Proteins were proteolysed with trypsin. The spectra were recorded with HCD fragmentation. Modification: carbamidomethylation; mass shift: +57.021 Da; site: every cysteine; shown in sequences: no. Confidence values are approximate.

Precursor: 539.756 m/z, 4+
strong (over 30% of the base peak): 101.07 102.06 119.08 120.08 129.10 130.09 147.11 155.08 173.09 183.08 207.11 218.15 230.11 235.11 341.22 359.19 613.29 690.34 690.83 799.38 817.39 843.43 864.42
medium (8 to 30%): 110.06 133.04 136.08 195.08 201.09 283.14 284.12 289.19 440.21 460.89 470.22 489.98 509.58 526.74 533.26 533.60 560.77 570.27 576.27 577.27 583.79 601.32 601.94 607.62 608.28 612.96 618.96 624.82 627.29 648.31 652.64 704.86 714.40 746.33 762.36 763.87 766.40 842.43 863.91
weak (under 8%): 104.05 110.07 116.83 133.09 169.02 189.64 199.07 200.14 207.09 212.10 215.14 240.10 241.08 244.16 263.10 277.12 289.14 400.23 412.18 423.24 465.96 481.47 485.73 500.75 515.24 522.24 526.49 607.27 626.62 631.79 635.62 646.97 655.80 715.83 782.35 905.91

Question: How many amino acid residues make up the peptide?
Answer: The peptide is 19 residues long.

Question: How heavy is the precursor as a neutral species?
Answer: 2154.995 Da, the result of (m/z minus 1.00728) times 4.

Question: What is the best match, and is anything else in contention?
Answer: EATQEAFMKRAMANCQAAK (confidence 98%)

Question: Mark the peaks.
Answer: 101.07 Q immonium | 102.06 a1 | 104.05 M immonium | 120.08 F immonium | 129.10 y1-H2O | 130.09 y1-NH3 | 133.04 C(cam) immonium | 147.11 y1 | 173.09 a2 | 183.08 b2-H2O | 200.14 y2-H2O | 201.09 b2 | 218.15 y2 | 284.12 b3-H2O | 289.14 y5 2+ | 289.19 y3 | 400.23 y4-NH3 | 412.18 b4-H2O | 509.58 y13 3+ | 533.26 y14 3+ | 560.77 y10 2+ | 576.27 y15 3+ | 577.27 y5 | 618.96 y16 3+ | 624.82 y11 2+ | 652.64 y17 3+ | 690.34 y12 2+ | 762.36 y7 | 763.87 y13 2+ | 799.38 y14 2+ | 863.91 y15 2+